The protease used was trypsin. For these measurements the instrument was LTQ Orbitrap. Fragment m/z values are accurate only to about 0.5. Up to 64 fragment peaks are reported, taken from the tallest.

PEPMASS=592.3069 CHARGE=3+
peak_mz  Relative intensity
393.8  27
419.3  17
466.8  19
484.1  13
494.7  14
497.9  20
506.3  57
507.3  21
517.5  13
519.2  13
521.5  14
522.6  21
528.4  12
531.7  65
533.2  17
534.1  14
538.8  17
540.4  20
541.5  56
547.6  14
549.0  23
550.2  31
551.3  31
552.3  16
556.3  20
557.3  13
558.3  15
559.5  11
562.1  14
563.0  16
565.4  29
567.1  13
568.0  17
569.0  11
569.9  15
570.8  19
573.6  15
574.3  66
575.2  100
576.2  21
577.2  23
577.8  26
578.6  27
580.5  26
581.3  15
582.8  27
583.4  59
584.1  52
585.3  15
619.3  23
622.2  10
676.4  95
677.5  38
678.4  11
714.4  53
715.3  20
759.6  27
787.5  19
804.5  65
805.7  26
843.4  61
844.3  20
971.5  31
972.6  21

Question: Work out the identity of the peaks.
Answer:
m/z 419.3: y3
m/z 506.3: y4
m/z 619.3: y5
m/z 676.4: y6
m/z 804.5: y7
m/z 466.8: y8++
m/z 531.7: y9++
m/z 759.6: y13++
m/z 714.4: b6
m/z 843.4: b7
m/z 971.5: b8
m/z 550.2: b9++
m/z 507.3: y4 isotope
m/z 677.5: y6 isotope
m/z 715.3: b6 isotope
m/z 805.7: y7 isotope
m/z 844.3: b7 isotope
m/z 972.6: b8 isotope

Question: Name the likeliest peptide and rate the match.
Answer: TRPTEEEKQGLSFPR
Confidence: near certain

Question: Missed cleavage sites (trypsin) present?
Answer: The chain stayed uncut after K8, which makes 1.

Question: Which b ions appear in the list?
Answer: b6, b7, b8 and b9.

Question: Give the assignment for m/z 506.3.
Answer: The peak at m/z 506.3 is assigned to y4, which represents the last 4 residues (SFPR), charge 1+.

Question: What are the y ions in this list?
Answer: y3, y4, y5, y6, y7, y8, y9 and y13.